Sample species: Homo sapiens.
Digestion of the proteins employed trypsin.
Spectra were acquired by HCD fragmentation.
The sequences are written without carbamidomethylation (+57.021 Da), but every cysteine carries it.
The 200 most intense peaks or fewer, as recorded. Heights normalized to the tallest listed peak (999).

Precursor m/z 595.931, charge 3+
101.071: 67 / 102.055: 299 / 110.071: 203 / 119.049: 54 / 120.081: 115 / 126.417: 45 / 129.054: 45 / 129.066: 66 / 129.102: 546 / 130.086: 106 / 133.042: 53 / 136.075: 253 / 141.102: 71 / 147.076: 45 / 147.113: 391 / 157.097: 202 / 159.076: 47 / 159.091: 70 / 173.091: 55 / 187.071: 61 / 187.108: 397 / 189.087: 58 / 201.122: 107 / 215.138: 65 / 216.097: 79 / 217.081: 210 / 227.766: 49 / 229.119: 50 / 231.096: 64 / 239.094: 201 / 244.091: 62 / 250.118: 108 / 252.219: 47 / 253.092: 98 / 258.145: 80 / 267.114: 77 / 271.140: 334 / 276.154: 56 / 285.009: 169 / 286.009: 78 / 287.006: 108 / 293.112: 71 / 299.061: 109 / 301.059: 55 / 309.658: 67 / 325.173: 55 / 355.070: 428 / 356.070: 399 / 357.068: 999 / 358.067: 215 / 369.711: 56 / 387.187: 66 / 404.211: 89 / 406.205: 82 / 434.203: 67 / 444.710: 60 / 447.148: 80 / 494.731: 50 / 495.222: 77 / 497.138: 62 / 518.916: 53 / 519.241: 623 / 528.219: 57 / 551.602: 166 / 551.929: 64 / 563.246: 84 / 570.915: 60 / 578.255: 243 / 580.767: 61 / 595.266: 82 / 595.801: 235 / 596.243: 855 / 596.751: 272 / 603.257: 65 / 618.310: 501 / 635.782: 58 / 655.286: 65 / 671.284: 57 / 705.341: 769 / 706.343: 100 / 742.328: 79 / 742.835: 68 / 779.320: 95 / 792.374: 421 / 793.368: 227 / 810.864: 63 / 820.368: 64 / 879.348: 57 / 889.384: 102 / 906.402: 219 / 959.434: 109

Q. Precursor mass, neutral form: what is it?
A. First m/z − 1.00728, then × 3: 1784.771 Da.

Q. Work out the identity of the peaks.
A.
  705.341 y6
  519.241 y4
  129.102 a2
  618.310 y5
  792.374 y7
  187.108 int SV
  147.113 y1
  271.140 b3
  102.055 immonium E
  136.075 immonium Y
  217.081 int TD
  157.097 b2
  130.086 y1-NH3
  889.384 y8-NH3
  706.343 y6 iso1
  779.320 b7
  404.211 y3
  563.246 b5
  406.205 a4
  258.145 y2-H2O
  216.097 int TN
  293.112 int YE
  434.203 b4
  101.071 immonium Q
  309.658 y5²⁺
  387.187 y3-NH3
  231.096 int ET
  244.091 int DQ
  444.710 y8-H2O²⁺
  189.087 int TD-CO
  276.154 y2

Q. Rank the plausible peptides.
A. VGNYETDTNSSVDQEK
Estimated probability: 99%

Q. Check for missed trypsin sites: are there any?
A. None present.

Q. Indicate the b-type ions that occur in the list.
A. b2, b3, b4, b5 and b7.

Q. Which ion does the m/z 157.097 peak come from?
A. m/z 157.097 is due to b2, that is, the first 2 residues (VG), charge 1+.

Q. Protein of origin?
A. EH domain-binding protein 1 (EHBP1, Q8NDI1), residues 568 to 583.